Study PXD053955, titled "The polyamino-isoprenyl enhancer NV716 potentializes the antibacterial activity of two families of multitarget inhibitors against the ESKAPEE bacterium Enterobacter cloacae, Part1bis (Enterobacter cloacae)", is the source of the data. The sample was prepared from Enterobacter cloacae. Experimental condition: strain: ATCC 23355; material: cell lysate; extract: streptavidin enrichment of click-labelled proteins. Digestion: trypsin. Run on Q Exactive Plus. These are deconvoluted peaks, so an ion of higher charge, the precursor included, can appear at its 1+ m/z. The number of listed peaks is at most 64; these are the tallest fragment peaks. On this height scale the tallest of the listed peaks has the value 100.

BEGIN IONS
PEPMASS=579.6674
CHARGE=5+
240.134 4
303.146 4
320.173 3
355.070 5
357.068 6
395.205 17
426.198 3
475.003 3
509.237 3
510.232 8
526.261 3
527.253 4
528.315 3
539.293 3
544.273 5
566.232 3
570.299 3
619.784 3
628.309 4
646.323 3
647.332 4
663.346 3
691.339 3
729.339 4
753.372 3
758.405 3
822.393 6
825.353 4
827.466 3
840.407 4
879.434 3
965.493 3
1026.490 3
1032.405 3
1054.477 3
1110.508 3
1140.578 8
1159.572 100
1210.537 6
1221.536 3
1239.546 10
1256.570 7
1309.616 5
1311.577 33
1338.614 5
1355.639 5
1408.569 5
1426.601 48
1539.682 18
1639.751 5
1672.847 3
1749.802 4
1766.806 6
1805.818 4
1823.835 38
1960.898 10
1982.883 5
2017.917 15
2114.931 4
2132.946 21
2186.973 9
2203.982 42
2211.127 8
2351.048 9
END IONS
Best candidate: QKGETFADGHGQVLDTNRDWEDGYR [0.99]
Monoisotopic mass: 2893.3016 Da
Matched intensity: 61%
Bonds covered: 15 of 24
Order not fixed by the main ion series: Q1-T5, N17-D19, W20-E21, G23-R25
Identified fragments: 1426.601 = y11, 2203.982 = y19, 1823.835 = y15, 1311.577 = y10, 2132.946 = y18, 1539.682 = y12, 395.205 = y3, 2017.917 = y17, 1960.898 = y16, 1239.546 = b12-NH3, 2186.973 = y19-NH3, 2351.048 = y20, 510.232 = y4, 1256.570 = b12, 1210.537 = y9, 1766.806 = y14, 544.273 = b5, 1355.639 = b13, 1338.614 = b13-NH3, 825.353 = y6, 240.134 = b2-NH3, 1805.818 = y15-H2O, 1749.802 = y14-NH3, 2114.931 = y18-H2O, 1026.490 = b19-H2O++, 619.784 = b12-H2O++, 691.339 = b6, 663.346 = a6, 526.261 = b5-H2O, 426.198 = b4-NH3, 320.173 = y2-H2O, 1110.508 = b11-H2O